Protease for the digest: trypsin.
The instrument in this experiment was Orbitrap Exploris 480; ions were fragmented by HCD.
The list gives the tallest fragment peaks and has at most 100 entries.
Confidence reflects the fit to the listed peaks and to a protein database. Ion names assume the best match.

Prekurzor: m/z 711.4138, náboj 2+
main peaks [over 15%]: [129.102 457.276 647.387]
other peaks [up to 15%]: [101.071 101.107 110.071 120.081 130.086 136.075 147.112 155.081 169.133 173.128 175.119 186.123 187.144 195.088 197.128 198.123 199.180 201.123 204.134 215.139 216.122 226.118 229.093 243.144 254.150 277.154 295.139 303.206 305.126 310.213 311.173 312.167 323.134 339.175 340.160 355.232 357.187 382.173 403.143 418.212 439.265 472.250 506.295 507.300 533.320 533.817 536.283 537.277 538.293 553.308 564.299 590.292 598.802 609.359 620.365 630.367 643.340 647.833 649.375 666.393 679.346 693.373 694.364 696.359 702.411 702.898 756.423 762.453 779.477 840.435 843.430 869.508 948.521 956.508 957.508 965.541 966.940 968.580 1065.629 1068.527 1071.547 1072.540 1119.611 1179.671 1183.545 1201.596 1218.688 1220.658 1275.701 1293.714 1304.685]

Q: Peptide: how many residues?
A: Its length is 14 residues.

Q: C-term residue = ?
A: K, that is, lysine.

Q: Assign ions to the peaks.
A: 147.112 = y(1) | 204.134 = y(2) | 457.276 = y(5) | 643.340 = y(7) | 756.423 = y(8) | 869.508 = y(9) | 968.580 = y(10) | 1065.629 = y(11) | 533.320 = y(11) 2+ | 1179.671 = y(12) | 1293.714 = y(13) | 243.144 = b(2) | 357.187 = b(3) | 553.308 = b(5) | 666.393 = b(6) | 779.477 = b(7) | 965.541 = b(9) | 1119.611 = b(11) | 1218.688 = b(12) | 1275.701 = b(13) | 129.102 = y(1)-H2O | 130.086 = y(1)-NH3 | 186.123 = y(2)-H2O | 226.118 = b(2)-NH3 | 339.175 = b(3)-H2O | 340.160 = b(3)-NH3 | 536.283 = b(5)-NH3 | 762.453 = b(7)-NH3 | 948.521 = b(9)-NH3 | 101.107 = a(1) | 702.898 = parent-NH3 2+ | 155.081 = int(PG) | 169.133 = int(PV-CO) | 197.128 = int(PV) | 229.093 = int(NN) | 254.150 = int(PGV) | 310.213 = int(PVL) | 311.173 = int(NPV) | 609.359 = int(PVLIGE) | 533.817 = y(11) 2+ isotope

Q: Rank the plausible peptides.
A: KNNPVLIGEPGVGK (90%)